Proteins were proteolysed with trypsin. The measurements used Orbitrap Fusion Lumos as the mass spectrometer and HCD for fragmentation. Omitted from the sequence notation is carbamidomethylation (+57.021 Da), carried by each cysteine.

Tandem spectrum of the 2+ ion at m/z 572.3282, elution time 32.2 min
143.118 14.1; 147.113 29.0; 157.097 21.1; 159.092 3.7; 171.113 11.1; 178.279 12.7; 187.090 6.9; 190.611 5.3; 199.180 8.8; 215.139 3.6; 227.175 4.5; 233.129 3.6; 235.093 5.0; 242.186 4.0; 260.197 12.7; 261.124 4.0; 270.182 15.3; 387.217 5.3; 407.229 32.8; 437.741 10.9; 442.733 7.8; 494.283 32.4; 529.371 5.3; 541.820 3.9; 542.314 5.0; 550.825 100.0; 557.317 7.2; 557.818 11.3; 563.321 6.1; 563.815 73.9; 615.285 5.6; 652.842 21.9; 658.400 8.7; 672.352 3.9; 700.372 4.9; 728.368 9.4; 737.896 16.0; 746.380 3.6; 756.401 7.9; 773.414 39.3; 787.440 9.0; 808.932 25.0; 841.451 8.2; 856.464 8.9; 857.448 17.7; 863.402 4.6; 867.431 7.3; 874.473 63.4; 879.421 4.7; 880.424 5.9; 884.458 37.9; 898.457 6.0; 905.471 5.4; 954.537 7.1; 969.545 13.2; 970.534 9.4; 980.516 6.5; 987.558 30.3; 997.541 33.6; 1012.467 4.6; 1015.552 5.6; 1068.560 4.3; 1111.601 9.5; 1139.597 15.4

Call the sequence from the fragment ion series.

Precursor m/z = 572.3282, charge = 2+, neutral mass = 1142.642 Da.

Reading from the C-terminal end, the y series starts at water plus a proton (19.018):
y1 147.113: +128.095 = K
y2 260.197: +113.084 = L/I
y ion 658.400: +398.203 = an unread stretch
y ion 787.440: +129.040 = E
y ion 874.473: +87.033 = S
y ion 987.558: +113.085 = L/I
MH+ - last y ion: 156.09 = a gap that could be R, or G + V

With a proton (1.007) as the starting point, the b ladder from the N-terminus reads:
b ion 157.097: +156.090 = a gap that could be R, or G + V
b ion 270.182: +113.085 = L/I
b ion 756.401: +486.219 = an unread stretch
b ion 884.458: +128.057 = Q
b ion 997.541: +113.083 = L/I
What is left from the last b ion to MH+ less water: 128.10 = K

From b 756.401, y 658.400 and the neutral mass: 270.14 = a gap that could be N + R

Reading, N- to C-terminus: {156.090}LSE{270.14}QLK (unresolved stretches are given as masses). Leu and Ile weigh the same, so both are written L.

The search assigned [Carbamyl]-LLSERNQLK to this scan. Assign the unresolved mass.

156.090 Da is [Carbamyl]-L, whose residues add up to 156.090.
270.14 Da is RN, whose residues add up to 270.144.
The peptide's calculated mass is 1142.641 Da.

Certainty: probable
Fragment annotation: y(1) = 147.113, b(1) = 157.097, a(2) = 242.186, y(2) = 260.197, b(2) = 270.182, y(7)^2+ = 437.741, b(7)^2+ = 442.733, y(8)^2+ = 494.283, prec-18^2+ = 563.321, prec-17^2+ = 563.815, y(5) = 658.400, b(6) = 756.401, y(6) = 787.440, y(7)-18 = 856.464, y(7)-17 = 857.448, b(7)-17 = 867.431, y(7) = 874.473, b(7) = 884.458, y(8)-18 = 969.545, y(8)-17 = 970.534, b(8)-17 = 980.516, y(8) = 987.558, b(8) = 997.541